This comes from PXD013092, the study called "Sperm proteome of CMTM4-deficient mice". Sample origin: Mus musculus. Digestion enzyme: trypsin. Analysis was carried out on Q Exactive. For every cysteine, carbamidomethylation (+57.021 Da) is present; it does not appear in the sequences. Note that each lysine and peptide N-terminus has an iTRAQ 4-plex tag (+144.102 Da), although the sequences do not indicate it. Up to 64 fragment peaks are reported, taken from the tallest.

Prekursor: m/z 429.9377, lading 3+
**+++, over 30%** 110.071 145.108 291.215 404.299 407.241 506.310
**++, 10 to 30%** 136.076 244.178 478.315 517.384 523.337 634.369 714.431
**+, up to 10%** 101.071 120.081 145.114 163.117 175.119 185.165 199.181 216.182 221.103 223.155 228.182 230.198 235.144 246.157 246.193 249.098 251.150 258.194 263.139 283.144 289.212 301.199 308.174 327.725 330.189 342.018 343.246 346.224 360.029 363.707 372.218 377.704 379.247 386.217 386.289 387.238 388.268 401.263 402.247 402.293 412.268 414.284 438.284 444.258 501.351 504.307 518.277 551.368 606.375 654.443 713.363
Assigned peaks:
- y1+, 291.22
- y2+, 404.30
- y3+, 517.38
- y4+, 654.44
- y4++, 327.73
- b1+, 244.18
- b2+, 407.24
- b3+, 506.31
- b4+, 634.37
- b5++, 386.22
- y2-H2O+, 386.29
- b5-NH3++, 377.70
- a1+, 216.18
- a2+, 379.25
- a3+, 478.32
- a4+, 606.38
- int(HL-CO), 223.16
- int(YV-CO), 235.14
- int(HL), 251.15
- int(YV), 263.14
- immonium Q, 101.07
- immonium H, 110.07
- immonium Y, 136.08
- intact tag, 145.11
First choice: VYVQHLLK
Certainty: confident, 99%
Calculated monoisotopic mass: 1286.7954 Da
Mass error: -3.2 ppm
Matched intensity: 76%
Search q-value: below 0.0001
Protein: NADPH--cytochrome P450 reductase (Por, P37040)
Location: 603-610
Organism: Mus musculus
Observed mass: 1286.791 Da
Residues the ladder does not order: none